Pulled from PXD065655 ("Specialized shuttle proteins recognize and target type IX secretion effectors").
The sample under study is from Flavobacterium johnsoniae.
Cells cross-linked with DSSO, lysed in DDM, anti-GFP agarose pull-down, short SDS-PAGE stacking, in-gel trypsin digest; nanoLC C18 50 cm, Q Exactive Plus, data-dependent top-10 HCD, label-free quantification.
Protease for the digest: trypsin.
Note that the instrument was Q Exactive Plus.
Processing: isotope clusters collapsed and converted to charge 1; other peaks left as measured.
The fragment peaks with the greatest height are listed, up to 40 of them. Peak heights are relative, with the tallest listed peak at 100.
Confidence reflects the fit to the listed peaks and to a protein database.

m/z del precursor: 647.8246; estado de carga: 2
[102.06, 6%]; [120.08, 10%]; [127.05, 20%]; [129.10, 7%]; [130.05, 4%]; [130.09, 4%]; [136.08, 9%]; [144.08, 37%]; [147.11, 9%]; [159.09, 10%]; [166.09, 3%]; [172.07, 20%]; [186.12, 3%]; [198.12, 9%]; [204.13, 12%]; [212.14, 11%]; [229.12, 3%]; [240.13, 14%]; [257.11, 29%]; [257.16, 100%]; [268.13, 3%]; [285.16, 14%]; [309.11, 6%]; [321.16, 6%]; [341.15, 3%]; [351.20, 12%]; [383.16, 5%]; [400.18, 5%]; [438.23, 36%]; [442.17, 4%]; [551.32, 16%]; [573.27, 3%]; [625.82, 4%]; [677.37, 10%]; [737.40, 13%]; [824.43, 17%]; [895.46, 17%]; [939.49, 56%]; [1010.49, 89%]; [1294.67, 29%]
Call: (+57.02)-NIDASWLSFGK
Estimated confidence: 80%
Marked peaks:
[102.06, 6%] = ?; [120.08, 10%] = immonium F; [127.05, 20%] = ?; [129.10, 7%] = y1-H2O; [130.05, 4%] = ?; [130.09, 4%] = y1-NH3; [136.08, 9%] = ?; [144.08, 37%] = a1; [147.11, 9%] = y1; [159.09, 10%] = immonium W; [166.09, 3%] = ?; [172.07, 20%] = b1; [186.12, 3%] = y2-H2O; [198.12, 9%] = ?; [204.13, 12%] = y2; [212.14, 11%] = ?; [229.12, 3%] = internal-ID; [240.13, 14%] = ?; [257.11, 29%] = ?; [257.16, 100%] = a2; [268.13, 3%] = b2-NH3; [285.16, 14%] = b2; [309.11, 6%] = ?; [321.16, 6%] = ?; [341.15, 3%] = ?; [351.20, 12%] = y3; [383.16, 5%] = b3-NH3; [400.18, 5%] = b3; [438.23, 36%] = y4; [442.17, 4%] = ?; [551.32, 16%] = y5; [573.27, 3%] = ?; [625.82, 4%] = ?; [677.37, 10%] = ?; [737.40, 13%] = y6; [824.43, 17%] = y7; [895.46, 17%] = y8; [939.49, 56%] = ?; [1010.49, 89%] = y9; [1294.67, 29%] = ?